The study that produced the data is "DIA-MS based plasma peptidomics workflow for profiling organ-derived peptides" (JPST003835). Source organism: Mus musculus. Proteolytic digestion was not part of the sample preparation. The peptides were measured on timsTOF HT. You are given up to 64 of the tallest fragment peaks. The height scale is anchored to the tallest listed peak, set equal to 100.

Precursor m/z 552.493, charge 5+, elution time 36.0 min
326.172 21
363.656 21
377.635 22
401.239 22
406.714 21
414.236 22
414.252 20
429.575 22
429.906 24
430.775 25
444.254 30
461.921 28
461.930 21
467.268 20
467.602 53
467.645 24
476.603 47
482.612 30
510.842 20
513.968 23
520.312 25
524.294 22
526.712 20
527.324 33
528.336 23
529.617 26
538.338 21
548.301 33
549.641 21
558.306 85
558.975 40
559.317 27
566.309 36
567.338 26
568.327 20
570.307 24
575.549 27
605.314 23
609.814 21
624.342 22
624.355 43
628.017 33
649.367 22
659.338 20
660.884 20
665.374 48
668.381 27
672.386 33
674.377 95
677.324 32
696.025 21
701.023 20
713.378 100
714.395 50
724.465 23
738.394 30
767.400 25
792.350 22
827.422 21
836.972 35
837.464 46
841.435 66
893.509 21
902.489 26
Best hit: REKLPVHKSGNTPLDMNQFRMLF
Est. probability: 0.90
Modifications: none
Monoisotopic mass: 2757.4207 Da
Share of listed intensity explained: 30%
Source protein: Peroxisomal carnitine O-octanoyltransferase (Crot, Q9DC50)
Location: 141-163
Species: Mus musculus
Neutral mass: 2757.429 Da
What each peak is: int PLD at 326.17, b4+ at 527.32, y4-H2O+ at 548.30, b15+++ at 558.31, y4+ at 566.31, b12-H2O++ at 665.37, b12++ at 674.38, y5+ at 713.38, b13-NH3++ at 714.40, b21+++ at 827.42, y6+ at 841.44